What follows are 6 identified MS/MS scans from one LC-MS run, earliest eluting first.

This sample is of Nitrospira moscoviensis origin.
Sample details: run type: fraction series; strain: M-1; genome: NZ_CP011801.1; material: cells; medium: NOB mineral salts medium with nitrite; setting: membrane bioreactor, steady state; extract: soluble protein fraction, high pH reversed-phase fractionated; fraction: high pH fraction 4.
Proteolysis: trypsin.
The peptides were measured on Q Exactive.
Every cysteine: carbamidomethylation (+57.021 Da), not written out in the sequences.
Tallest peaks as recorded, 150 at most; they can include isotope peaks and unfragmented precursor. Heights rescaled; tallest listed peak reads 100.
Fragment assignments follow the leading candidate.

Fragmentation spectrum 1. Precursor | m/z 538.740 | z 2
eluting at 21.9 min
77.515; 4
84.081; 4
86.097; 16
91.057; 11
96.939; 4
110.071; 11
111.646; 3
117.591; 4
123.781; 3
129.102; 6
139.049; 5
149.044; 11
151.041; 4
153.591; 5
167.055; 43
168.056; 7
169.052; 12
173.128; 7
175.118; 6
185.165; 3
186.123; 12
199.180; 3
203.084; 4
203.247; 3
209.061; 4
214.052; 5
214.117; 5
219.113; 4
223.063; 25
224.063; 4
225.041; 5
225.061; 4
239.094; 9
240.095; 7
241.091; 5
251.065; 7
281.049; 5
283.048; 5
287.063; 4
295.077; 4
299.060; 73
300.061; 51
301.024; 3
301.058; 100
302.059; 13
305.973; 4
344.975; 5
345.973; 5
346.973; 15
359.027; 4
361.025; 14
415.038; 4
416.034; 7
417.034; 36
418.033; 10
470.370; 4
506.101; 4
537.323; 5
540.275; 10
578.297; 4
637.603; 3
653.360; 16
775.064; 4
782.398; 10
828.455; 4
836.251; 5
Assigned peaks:
- 175.12: y(1)
- 653.36: y(5)
- 782.40: y(6)
- 295.08: b(2)
- 86.10: L/I immonium
Rank 1: M[Oxidation]M[Oxidation]EITYTR
ID confidence: good

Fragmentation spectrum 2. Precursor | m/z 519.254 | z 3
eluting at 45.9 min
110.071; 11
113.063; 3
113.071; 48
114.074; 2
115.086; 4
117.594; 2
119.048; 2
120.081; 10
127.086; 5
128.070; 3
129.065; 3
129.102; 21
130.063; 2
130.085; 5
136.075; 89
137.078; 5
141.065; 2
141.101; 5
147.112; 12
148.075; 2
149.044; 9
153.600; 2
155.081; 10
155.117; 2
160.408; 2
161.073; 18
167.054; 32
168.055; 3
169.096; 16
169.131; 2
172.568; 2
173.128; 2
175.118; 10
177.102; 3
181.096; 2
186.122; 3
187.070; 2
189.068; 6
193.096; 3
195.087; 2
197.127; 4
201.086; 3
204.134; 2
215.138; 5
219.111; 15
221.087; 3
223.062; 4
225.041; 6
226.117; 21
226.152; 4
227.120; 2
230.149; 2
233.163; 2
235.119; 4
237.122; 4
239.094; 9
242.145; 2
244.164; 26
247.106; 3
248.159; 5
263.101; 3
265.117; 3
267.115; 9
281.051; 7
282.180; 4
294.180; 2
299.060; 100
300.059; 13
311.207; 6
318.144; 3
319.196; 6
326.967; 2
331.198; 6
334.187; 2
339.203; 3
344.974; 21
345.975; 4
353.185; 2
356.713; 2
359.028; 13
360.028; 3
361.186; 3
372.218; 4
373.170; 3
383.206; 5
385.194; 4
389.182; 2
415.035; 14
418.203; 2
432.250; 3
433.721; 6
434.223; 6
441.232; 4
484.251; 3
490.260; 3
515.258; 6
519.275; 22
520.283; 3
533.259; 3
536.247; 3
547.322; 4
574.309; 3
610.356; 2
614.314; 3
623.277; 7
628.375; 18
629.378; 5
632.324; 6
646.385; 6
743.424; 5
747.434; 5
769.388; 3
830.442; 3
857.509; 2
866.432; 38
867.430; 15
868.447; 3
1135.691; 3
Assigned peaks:
- 147.11: y(1)
- 244.16: y(2)
- 331.20: y(3)
- 533.26: y(5)
- 632.32: y(6)
- 769.39: y(7)
- 385.19: y(7)^2
- 866.43: y(8)
- 433.72: y(8)^2
- 490.26: y(9)^2
- 574.31: y(11)^2
- 189.07: b(2)
- 129.10: y(1)-H2O
- 130.09: y(1)-NH3
- 226.15: y(2)-H2O
- 614.31: y(6)-H2O
- 161.07: a(2)
- 226.12: int GPA
- 282.18: int PAL
- 318.14: int YGP
- 334.19: int PHV
- 339.20: int GPAL
- 389.18: int YGPA
- 536.25: int PHVSD
- 623.28: int PHVSDS
- 110.07: H immonium
- 136.08: Y immonium
- 137.08: Y immonium+i
- 227.12: int GPA+i
- 434.22: y(8)^2+i
- 867.43: y(8)+i
Rank 1: GMYGPALPHVSDSPK
ID confidence: firm

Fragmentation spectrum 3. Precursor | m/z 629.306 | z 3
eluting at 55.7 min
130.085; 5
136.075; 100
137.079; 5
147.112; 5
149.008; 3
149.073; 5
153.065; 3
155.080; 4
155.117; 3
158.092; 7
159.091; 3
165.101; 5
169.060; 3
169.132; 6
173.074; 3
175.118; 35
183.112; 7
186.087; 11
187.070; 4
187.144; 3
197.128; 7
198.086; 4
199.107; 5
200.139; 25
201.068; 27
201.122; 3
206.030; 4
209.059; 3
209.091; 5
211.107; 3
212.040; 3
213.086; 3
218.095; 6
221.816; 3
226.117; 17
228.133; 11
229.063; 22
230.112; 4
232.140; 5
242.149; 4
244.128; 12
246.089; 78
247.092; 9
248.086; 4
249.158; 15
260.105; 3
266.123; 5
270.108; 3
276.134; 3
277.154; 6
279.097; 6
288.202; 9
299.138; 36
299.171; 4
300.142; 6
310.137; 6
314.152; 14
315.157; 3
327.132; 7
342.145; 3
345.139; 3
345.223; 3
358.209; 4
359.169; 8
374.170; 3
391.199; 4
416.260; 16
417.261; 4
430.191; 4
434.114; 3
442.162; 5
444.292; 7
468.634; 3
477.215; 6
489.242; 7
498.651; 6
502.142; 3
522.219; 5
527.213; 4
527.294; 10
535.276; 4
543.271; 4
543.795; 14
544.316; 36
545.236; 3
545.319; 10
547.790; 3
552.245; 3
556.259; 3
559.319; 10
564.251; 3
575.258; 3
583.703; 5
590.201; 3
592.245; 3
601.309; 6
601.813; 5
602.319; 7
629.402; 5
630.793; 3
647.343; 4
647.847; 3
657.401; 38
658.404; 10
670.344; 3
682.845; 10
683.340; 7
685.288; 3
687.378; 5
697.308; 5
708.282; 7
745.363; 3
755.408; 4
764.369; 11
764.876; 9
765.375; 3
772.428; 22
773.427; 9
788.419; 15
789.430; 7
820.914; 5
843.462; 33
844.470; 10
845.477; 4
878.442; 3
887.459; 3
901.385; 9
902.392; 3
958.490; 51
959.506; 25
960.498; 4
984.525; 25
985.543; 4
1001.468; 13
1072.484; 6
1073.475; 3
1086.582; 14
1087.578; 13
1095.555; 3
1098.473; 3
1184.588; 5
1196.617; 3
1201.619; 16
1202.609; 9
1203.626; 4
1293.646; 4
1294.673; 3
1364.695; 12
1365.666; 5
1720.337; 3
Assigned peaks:
- 175.12: y(1)
- 288.20: y(2)
- 416.26: y(3)
- 544.32: y(4)
- 657.40: y(5)
- 772.43: y(6)
- 843.46: y(7)
- 958.49: y(8)
- 1086.58: y(9)
- 543.80: y(9)^2
- 1201.62: y(10)
- 601.31: y(10)^2
- 682.85: y(11)^2
- 764.37: y(12)^2
- 820.91: y(13)^2
- 246.09: b(2)
- 359.17: b(3)
- 522.22: b(8)^2
- 158.09: y(1)-NH3
- 527.29: y(4)-NH3
- 755.41: y(6)-NH3
- 535.28: y(9)-NH3^2
- 1184.59: y(10)-NH3
- 229.06: b(2)-NH3
- 342.15: b(3)-NH3
- 218.10: a(2)
- 187.07: int DA
- 200.14: int NI-CO
- 228.13: int NI
- 242.15: int IQ
- 244.13: int DK
- 249.16: int IY-CO
- 277.15: int IY
- 279.10: int YD
- 430.19: int DKDA
- 442.16: int YYD
- 136.08: Y immonium
- 137.08: Y immonium+i
- 247.09: b(2)+i
- 417.26: y(3)+i
- 545.32: y(4)+i
- 601.81: y(10)^2+i
- 602.32: y(10)^2+2i
- 658.40: y(5)+i
- 683.34: y(11)^2+i
- 764.88: y(12)^2+i
- 765.38: y(12)^2+2i
- 773.43: y(6)+i
- 844.47: y(7)+i
- 845.48: y(7)+2i
- 1087.58: y(9)+i
Rank 1: MNIYYDKDADIQQIR
ID confidence: firm
Likely interfering peptide: YYGAHPPDPVTQDVLGR (3+), giving y(2) 232.14, b(2) 327.13, y(3) 345.22, y(4) 444.29, y(5) 559.32, b(5) 592.25, y(6) 687.38, y(7) 788.42, b(8) 901.39, y(11) 1196.62

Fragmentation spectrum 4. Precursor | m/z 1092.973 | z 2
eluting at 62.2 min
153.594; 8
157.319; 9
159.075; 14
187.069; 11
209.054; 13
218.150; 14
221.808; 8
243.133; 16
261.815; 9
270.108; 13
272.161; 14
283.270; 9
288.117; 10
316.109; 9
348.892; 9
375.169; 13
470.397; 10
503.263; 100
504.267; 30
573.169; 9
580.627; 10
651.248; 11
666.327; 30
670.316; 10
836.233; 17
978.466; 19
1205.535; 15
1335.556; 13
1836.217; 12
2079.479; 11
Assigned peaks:
- 218.15: y(2)
- 503.26: y(5)
- 666.33: y(6)
- 1205.54: y(10)
- 159.08: b(2)
- 272.16: b(3)
- 978.47: y(9)-CH4SO
- 187.07: int EG
- 243.13: int IE
- 270.11: int GET-H2O
- 288.12: int GET
- 504.27: y(5)+i
Rank 1: SAIEGETYEYTQM[Oxidation]YPGMAK
ID confidence: good

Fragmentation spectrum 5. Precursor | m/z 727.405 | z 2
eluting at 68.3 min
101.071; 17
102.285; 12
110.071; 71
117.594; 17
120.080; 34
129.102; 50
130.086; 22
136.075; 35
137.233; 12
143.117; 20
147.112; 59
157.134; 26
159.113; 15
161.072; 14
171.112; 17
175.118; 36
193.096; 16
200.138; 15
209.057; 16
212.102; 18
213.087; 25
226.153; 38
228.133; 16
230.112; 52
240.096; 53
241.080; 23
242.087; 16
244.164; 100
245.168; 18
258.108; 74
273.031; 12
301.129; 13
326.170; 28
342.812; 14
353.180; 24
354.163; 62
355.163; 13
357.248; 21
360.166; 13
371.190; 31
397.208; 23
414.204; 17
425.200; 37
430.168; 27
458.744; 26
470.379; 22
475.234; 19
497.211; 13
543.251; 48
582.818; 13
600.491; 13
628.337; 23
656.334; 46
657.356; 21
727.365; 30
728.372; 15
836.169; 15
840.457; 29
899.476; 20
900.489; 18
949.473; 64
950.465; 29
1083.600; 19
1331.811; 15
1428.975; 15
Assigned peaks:
- 147.11: y(1)
- 244.16: y(2)
- 357.25: y(3)
- 258.11: b(2)
- 371.19: b(3)
- 129.10: y(1)-H2O
- 130.09: y(1)-NH3
- 226.15: y(2)-H2O
- 240.10: b(2)-H2O
- 241.08: b(2)-NH3
- 353.18: b(3)-H2O
- 354.16: b(3)-NH3
- 425.20: b(4)-NH3
- 458.74: b(8)-H2O^2
- 101.07: a(1)
- 230.11: a(2)
- 301.13: int HY
- 430.17: int EHY
- 543.25: int IEHY
- 110.07: H immonium
- 136.08: Y immonium
- 245.17: y(2)+i
- 355.16: b(3)-NH3+i
Rank 1: QEIAIIEHYLPK
ID confidence: good

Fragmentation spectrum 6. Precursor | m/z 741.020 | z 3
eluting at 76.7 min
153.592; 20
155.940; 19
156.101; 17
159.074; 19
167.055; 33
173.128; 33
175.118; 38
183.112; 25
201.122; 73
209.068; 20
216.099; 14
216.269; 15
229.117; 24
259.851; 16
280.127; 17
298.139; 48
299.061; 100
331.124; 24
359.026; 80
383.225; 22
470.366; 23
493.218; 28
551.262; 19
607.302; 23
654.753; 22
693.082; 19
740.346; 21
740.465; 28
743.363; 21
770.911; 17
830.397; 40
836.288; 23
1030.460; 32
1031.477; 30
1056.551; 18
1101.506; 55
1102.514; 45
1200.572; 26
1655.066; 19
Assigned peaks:
- 175.12: y(1)
- 493.22: y(4)
- 743.36: y(6)
- 830.40: y(7)
- 1030.46: y(9)
- 1101.51: y(10)
- 551.26: y(10)^2
- 1200.57: y(11)
- 229.12: b(2)
- 298.14: b(3)-H2O
- 201.12: a(2)
- 216.10: int SAG
- 331.12: int SAGD
- 1102.51: y(10)+i
Rank 1: EVSLVSAGDYVAAESHLTCGR
ID confidence: good